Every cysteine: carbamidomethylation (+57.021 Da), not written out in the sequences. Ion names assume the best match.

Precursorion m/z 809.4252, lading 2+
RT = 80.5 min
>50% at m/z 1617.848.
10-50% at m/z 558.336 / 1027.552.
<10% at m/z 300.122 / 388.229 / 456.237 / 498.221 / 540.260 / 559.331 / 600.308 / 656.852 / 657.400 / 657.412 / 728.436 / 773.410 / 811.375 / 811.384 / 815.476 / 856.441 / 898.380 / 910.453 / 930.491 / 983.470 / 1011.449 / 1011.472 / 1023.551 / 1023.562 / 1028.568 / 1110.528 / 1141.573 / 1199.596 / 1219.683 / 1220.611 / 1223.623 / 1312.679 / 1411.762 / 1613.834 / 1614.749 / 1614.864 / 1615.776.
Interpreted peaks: y6 (773.41), y8 (1023.56), y10 (1219.68), precursor (1617.85)
Top hit: Q(-nh3)MGVPVHINIEEIR
Reliability: 0.35
Next best: none close
Observed mass: 1616.836 Da

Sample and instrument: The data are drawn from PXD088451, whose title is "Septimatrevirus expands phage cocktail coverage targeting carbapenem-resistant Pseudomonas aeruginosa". The protease here was trypsin. Instrument | timsTOF HT.